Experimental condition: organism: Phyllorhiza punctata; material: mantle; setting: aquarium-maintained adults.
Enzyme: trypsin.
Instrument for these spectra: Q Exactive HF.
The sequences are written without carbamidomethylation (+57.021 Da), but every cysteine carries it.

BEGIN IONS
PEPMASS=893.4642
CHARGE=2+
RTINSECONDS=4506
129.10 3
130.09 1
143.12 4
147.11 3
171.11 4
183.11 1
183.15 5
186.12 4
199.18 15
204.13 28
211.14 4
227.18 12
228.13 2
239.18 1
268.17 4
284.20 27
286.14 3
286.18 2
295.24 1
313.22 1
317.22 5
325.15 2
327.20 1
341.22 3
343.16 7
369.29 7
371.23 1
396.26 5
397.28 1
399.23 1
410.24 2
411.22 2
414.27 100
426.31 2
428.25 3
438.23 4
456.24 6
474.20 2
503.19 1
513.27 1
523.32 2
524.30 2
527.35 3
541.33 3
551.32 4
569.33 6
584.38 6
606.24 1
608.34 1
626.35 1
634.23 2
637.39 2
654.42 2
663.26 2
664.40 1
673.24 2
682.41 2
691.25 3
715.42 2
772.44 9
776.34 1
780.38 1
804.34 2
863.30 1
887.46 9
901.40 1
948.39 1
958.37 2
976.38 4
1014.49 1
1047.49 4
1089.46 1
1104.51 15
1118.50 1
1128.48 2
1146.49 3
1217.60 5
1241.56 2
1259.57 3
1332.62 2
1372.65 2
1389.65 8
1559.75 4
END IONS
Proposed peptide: ILGLGDLGCQ[Deamidated]GMGIPVGK
ID confidence: high
Alternative assignments: none
Modified residues: deamidation on Q10 | Elemental formula: C77H132N20O24S2 | Order not shown by the fragments: Q10-V16
Fragment matches: y1-H2O 129.10, y1-NH3 130.09, y1 147.11, y2-H2O 186.12, a2 199.18, y2 204.13, b2 227.18, int(GLG) 228.13, int(GIP) 268.17, b3 284.20, int(LGD) 286.14, y3-NH3 286.18, int(LGLG) 341.22, int(GLGD) 343.16, a4 369.29, b4 397.28, int(LGDL) 399.23, a6 541.33, b6-H2O 551.32, b6 569.33, a7 654.42, b7-H2O 664.40, b7 682.41, y16++ 780.38, y9 887.46, y10 1047.49, y11 1104.51, y12 1217.60, y13 1332.62, y14 1389.65, y16 1559.75